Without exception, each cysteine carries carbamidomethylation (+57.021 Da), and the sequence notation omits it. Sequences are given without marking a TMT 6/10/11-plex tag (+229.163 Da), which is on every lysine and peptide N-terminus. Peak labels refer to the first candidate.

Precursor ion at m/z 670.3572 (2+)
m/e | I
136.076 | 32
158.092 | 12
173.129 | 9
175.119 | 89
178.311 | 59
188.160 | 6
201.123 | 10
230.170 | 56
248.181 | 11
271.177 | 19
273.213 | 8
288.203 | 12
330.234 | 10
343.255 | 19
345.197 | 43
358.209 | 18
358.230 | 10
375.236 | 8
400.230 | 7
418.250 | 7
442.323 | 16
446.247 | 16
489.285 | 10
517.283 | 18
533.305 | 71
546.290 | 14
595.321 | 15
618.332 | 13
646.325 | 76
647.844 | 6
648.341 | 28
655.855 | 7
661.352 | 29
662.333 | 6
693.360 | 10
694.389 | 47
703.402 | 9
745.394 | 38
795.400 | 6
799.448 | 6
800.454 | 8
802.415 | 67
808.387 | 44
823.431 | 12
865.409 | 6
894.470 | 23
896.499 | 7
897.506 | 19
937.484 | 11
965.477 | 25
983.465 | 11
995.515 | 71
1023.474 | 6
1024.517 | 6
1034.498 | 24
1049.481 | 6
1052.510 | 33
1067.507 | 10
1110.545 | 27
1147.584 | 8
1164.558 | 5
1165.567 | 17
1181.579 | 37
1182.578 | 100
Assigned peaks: y1 at 175.119, y2 at 288.203, y3 at 375.236, y5 at 595.321, y6 at 694.389, y7 at 823.431, y8 at 894.470, y9 at 995.515, b1 at 345.197, b2 at 446.247, b3 at 517.283, b4 at 646.325, b5 at 745.394, b6 at 802.415, b7 at 965.477, b8 at 1052.510, y1-NH3 at 158.092, y2-NH3 at 271.177, y3-NH3 at 358.209, b8-H2O at 1034.498, b9-H2O at 1147.584, a2 at 418.250, a3 at 489.285, a4 at 618.332, a7 at 937.484, a8 at 1024.517, precursor-H2O^2+ at 661.352, SL-CO internal at 173.129, SL internal at 201.123, Y immonium at 136.076, cleaved tag at 230.170
Hits:
* DTAEVGYSLR - 99%
Precursor mass error: +1.2 ppm
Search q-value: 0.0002
Precursor neutral mass: 1338.700 Da
Order not fixed by the main ion series: none

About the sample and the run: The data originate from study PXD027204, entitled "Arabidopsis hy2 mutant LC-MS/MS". This one is from Arabidopsis thaliana. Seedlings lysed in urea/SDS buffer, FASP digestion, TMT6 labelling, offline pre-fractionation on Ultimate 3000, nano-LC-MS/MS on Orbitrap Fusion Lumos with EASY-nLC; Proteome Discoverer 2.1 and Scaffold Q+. Experimental condition: strain: Col-4; material: seedlings; genotype: wild type; medium: half-strength Murashige and Skoog, 1% sucrose, agar; fraction: 5. Peptides were produced with trypsin as the protease. The fragmentation method was HCD, and the measurements were made on Orbitrap Fusion Lumos.